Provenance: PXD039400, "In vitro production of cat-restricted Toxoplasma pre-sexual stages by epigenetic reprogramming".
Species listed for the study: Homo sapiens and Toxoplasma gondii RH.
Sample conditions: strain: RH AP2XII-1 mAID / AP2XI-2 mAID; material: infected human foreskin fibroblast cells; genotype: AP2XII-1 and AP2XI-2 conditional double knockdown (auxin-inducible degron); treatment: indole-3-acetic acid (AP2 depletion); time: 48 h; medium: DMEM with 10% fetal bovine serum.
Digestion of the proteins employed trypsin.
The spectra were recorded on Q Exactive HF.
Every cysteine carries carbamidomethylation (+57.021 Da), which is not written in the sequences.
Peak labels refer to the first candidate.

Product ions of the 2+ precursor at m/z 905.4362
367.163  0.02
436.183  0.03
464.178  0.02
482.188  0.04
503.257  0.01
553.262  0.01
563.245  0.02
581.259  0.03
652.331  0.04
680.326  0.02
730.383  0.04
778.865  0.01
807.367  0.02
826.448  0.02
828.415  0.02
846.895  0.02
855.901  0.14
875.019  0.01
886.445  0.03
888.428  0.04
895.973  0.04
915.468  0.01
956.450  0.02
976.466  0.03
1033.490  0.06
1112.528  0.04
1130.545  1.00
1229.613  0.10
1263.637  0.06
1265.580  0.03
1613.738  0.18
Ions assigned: 367.16 int. PGPD, 482.19 int. PGPDD, 503.26 y4+, 553.26 a6+, 563.25 b6-H2O+, 581.26 b6+, 652.33 a7+, 680.33 b7+, 778.87 y15++, 807.37 y16++, 846.90 y17-H2O++, 855.90 y17++, 976.47 y9+, 1033.49 y10+, 1112.53 y11-H2O+, 1130.55 y11+, 1229.61 y12+, 1613.74 y16+
First choice: VPGPDDVPGSGTVEEAQR (fairly confident)
Error: +2.1 ppm
Matched intensity: 83%
Residues whose order the peaks leave open: P4-D6, S10-E14, E15-R18